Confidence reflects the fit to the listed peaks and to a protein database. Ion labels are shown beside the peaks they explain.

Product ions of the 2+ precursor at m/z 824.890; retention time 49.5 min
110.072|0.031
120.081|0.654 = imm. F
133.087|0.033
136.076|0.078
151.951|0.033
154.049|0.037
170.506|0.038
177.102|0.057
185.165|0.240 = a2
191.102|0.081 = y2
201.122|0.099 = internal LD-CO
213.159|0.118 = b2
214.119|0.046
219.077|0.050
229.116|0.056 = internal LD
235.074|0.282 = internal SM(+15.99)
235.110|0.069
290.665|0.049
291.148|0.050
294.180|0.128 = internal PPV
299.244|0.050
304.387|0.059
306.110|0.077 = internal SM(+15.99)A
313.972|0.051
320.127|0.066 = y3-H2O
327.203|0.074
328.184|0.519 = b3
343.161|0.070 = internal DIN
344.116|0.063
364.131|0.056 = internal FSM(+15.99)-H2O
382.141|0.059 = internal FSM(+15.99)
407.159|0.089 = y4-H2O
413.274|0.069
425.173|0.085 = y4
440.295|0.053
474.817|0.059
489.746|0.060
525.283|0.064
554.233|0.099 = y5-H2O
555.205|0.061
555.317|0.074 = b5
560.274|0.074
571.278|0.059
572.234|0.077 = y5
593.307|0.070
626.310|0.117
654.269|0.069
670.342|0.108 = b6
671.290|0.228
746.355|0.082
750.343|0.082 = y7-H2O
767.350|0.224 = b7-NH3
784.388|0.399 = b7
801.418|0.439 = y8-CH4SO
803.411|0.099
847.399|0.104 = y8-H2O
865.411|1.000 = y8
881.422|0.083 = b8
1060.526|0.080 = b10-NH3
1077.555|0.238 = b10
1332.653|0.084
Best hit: VLDINDNPPVFSM(+15.99)AT
Confidence: 90%
Alternatives: none close
Elemental formula: C72H113N17O25S
Monoisotopic mass: 1647.7814 Da
Share of listed intensity explained: 73%
Source protein: Desmoglein-1 (DSG1, Q02413)
Order taken from the database: V1-L2, I4-N5, P9-V10, S12-M13, A14-T15

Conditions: Sample source (organism): Homo sapiens. Method used for fragmentation: HCD.